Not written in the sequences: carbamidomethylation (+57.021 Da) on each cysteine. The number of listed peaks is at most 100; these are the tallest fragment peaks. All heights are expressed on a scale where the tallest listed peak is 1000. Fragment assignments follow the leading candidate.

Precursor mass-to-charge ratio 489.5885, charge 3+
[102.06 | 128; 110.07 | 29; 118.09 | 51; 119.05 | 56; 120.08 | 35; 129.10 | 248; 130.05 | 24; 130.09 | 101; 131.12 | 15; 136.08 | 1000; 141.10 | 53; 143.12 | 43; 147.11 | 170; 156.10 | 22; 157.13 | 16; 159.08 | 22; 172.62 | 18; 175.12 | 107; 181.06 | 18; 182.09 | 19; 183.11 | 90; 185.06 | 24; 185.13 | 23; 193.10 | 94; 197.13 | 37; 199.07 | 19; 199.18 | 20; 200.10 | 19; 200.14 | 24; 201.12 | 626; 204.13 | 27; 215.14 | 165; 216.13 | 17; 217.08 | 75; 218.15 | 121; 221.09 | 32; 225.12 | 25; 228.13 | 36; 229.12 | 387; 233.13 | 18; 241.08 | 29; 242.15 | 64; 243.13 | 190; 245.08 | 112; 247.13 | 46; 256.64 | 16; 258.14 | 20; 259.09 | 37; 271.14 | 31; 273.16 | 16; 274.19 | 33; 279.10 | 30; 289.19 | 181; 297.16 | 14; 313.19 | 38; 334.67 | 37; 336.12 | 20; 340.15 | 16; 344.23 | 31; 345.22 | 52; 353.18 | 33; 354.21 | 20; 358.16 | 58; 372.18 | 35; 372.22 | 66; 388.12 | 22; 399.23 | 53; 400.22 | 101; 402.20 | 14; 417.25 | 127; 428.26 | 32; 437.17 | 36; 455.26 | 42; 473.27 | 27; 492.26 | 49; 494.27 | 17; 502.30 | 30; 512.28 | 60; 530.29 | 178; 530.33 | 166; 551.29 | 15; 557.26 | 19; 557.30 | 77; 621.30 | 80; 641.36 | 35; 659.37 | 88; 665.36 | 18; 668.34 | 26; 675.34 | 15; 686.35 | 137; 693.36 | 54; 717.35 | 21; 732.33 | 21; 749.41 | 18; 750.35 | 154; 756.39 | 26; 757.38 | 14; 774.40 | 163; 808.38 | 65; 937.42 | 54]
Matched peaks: [(147.11, "y1"), (218.15, "y2"), (289.19, "y3"), (417.25, "y4"), (530.33, "y5"), (659.37, "y6"), (774.40, "y7"), (216.13, "b2"), (273.16, "b3"), (372.22, "b4"), (473.27, "b5"), (530.29, "b6"), (693.36, "b7"), (808.38, "b8"), (937.42, "b9"), (129.10, "y1-H2O"), (130.09, "y1-NH3"), (200.14, "y2-H2O"), (201.12, "y2-NH3"), (399.23, "y4-H2O"), (400.22, "y4-NH3"), (641.36, "y6-H2O"), (756.39, "y7-H2O"), (757.38, "y7-NH3"), (354.21, "b4-H2O"), (455.26, "b5-H2O"), (228.13, "b5-H2O++"), (512.28, "b6-H2O"), (256.64, "b6-H2O++"), (675.34, "b7-H2O"), (344.23, "a4"), (502.30, "a6"), (665.36, "a7"), (159.08, "int TG"), (193.10, "int GY-CO"), (200.10, "int QA"), (215.14, "int EL-CO"), (217.08, "int DE-CO"), (221.09, "int GY"), (225.12, "int EL-H2O"), (242.15, "int LQ"), (243.13, "int EL"), (245.08, "int DE"), (258.14, "int GVT"), (271.14, "int QAA"), (279.10, "int YD"), (313.19, "int LQA"), (336.12, "int GYD"), (340.15, "int DEL-H2O"), (358.16, "int DEL"), (437.17, "int TGYD"), (102.06, "immonium E"), (136.08, "immonium Y")]
Candidate: KSGVTGYDELQAAK
Est. probability: 99%
Modifications: none
Formula: C63H103N17O23
Theoretical neutral mass: 1465.7413 Da
Cleavages seen: 12 of 13
Organism: Acetivibrio thermocellus
Observed mass: 1465.744 Da
Residues whose order the peaks leave open: K1-S2

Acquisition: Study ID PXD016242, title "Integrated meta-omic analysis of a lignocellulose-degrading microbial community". Sample conditions: organism: SEM1b microbial consortium (Ruminiclostridium thermocellum, Coprothermobacter proteolyticus, Methanothermobacter thermautotrophicus and others); material: cells from culture; medium: spruce cellulose medium; time: 23 h. Proteolysis was carried out with trypsin. For these measurements the instrument was Q Exactive and fragmentation was done by HCD.